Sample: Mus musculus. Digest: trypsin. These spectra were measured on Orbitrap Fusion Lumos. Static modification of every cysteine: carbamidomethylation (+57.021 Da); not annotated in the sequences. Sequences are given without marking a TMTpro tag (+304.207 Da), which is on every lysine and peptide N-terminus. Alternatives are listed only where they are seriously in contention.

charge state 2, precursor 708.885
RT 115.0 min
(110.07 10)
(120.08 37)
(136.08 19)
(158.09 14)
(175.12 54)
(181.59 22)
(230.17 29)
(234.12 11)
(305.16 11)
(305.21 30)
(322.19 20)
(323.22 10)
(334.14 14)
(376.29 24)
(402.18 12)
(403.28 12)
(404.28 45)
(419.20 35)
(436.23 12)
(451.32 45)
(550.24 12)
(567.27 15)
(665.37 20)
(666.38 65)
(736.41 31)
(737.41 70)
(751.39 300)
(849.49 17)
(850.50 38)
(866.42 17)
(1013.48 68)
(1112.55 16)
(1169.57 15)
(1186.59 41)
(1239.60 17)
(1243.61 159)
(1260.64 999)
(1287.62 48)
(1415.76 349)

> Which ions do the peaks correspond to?
175.12: y1 +R, 322.19: y2 +F, 436.23: y3 +N, 567.27: y4 +M, 751.39: y6 +AI, 866.42: y7 +D, 1013.48: y8 +F, 404.28: b1 +V, 666.38: b3 +FD, 737.41: b4 +A, 850.50: b5 +I, 158.09: y1-NH3, 305.16: y2-NH3, 419.20: y3-NH3, 550.24: y4-NH3, 376.29: a1, 334.14: internal FDA, 120.08: imm F, 305.21: whole tag

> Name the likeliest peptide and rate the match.
VFDAIMNFR (firm)

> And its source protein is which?
Elongation factor 2 (Eef2, P58252), residues 300 to 308.

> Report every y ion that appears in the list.
y1, y2, y3, y4, y6, y7 and y8.